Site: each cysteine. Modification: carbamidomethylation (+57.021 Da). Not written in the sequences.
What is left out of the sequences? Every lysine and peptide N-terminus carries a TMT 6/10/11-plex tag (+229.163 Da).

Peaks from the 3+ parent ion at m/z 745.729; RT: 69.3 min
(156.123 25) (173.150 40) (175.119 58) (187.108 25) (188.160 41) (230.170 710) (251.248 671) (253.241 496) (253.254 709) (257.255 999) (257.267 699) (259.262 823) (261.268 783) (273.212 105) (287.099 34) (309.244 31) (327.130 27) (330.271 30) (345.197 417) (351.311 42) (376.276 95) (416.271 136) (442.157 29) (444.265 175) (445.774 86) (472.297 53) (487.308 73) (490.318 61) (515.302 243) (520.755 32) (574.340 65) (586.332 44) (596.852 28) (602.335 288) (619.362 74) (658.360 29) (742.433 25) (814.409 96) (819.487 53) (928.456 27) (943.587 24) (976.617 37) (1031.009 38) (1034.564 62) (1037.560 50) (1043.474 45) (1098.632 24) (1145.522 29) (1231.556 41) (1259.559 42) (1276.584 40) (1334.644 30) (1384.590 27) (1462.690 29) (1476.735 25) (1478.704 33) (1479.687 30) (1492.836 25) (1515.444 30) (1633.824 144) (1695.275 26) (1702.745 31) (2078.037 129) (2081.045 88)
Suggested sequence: DVASPDNDSEKENK (prob. 99%)
Modified residues: only the fixed ones | Theoretical neutral mass: 2234.1635 Da | Explained intensity: 28% | Cleavages seen: 11 of 13 | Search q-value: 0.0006
Peak identities:
230.170 → whole tag
327.130 → internal PDN
345.197 → b1
376.276 → y1
416.271 → a2
442.157 → internal PDND
444.265 → b2
487.308 → a3
490.318 → y2
515.302 → b3
574.340 → a4
596.852 → y6++
602.335 → b4
619.362 → y3
814.409 → b6
928.456 → b7
976.617 → y4
1231.556 → a10
1259.559 → b10

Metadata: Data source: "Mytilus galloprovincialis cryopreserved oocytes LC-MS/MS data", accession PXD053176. The sample derives from Mytilus galloprovincialis. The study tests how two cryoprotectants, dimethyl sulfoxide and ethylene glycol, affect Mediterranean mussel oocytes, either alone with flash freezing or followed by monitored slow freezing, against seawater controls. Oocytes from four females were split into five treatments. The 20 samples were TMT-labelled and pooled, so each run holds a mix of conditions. The digest was prepared with trypsin. These spectra were measured on LTQ Orbitrap Elite.